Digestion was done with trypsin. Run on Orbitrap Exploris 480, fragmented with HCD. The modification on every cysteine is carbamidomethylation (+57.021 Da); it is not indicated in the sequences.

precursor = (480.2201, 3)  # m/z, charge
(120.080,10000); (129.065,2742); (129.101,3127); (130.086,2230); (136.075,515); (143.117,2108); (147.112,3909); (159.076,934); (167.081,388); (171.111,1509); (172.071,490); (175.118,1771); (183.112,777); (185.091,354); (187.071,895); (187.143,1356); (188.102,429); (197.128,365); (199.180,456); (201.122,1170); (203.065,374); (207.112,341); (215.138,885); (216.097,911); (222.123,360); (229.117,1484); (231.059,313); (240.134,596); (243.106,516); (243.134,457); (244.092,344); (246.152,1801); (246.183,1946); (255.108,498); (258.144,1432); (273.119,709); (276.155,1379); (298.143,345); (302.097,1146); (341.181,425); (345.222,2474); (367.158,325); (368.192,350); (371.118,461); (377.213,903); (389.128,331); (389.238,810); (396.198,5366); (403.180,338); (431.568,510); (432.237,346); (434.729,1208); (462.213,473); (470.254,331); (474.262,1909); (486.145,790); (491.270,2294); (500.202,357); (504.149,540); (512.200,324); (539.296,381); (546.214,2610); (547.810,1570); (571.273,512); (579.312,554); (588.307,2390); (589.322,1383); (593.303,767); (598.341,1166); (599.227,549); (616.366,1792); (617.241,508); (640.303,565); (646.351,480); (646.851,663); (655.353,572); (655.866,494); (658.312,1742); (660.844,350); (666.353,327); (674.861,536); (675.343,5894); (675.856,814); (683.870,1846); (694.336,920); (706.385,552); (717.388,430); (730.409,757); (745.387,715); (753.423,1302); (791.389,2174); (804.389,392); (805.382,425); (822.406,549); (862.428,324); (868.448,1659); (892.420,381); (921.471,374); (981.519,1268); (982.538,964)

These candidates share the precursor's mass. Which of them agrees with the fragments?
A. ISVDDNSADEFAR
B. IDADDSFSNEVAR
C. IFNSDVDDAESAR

IDADDSFSNEVAR (B).

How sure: 99%
Fragment assignments: 120.080: Imm-F; 175.118: y1; 201.122: a2; 229.117: b2; 246.152: y2; 302.097: int DAD; 345.222: y3; 389.128: int ADDS; 474.262: y4; 512.200: b5-H2O; 588.307: y5; 599.227: b6-H2O; 617.241: b6; 658.312: y6-NH3; 675.343: y6; 804.389: y7-H2O; 805.382: y7-NH3; 822.406: y7; 892.420: y8-NH3